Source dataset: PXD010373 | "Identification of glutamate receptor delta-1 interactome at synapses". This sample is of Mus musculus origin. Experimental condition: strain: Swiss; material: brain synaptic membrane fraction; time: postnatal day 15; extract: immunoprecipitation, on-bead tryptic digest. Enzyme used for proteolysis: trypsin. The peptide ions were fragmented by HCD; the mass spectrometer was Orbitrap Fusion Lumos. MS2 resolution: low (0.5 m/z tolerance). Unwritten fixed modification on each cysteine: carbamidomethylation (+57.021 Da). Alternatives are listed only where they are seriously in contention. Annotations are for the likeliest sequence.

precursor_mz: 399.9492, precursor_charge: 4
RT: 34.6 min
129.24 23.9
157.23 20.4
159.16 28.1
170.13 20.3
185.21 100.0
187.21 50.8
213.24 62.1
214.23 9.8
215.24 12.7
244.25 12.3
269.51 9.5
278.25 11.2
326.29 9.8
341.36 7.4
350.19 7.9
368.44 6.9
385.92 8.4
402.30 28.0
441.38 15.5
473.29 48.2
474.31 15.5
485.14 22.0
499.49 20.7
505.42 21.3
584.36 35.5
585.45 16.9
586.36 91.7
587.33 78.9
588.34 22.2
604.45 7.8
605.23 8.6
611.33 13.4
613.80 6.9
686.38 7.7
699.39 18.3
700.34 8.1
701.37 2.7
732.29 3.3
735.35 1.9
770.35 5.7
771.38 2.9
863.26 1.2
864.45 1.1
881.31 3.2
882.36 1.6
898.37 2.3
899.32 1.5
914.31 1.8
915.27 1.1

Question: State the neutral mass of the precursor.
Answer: (m/z − 1.00728) × 4 = 1595.768 Da.

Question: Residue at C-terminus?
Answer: That is lysine (K).

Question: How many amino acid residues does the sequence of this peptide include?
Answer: A total of 13 residues.

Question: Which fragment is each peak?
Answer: 278.25 y_2 +MK, 770.35 y_6, 385.92 y_6 2+, 613.80 y_10 2+, 185.21 b_2 +LA, 129.24 y_1-H2O, 157.23 a_2, 699.39 y_5 or b_6, 159.16 Imm-W, 771.38 y_6 isotope

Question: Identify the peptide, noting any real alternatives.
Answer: LAWEAQQAHFHMK
How sure: 98%
Alternative assignments: none found

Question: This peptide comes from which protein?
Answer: Rho GTPase-activating protein 39 (Arhgap39, P59281), residues 552 to 564.